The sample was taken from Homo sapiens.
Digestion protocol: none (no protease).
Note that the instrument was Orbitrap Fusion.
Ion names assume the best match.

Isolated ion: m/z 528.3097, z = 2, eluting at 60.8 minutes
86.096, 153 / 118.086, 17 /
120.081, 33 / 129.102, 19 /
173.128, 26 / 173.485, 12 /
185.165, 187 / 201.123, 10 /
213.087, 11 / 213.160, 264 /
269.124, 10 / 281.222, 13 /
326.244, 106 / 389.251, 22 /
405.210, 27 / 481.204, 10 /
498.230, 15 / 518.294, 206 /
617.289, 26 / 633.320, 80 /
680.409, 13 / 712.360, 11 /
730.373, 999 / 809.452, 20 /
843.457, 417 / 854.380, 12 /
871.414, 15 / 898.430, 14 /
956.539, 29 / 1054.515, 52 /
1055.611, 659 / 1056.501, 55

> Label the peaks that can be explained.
{"389.251": "y3 +RTI", "518.294": "y4 +E", "633.320": "y5 +D", "730.373": "y6 +P", "843.457": "y7 +L", "956.539": "y8 +L", "213.160": "b2 +VL", "326.244": "b3 +L", "712.360": "y6-H2O", "185.165": "a2", "1055.611": "prec", "213.087": "internal-PD", "498.230": "internal-PDER", "86.096": "imm. L/I"}

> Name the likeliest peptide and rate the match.
1) VLLPDERTI, probability 0.99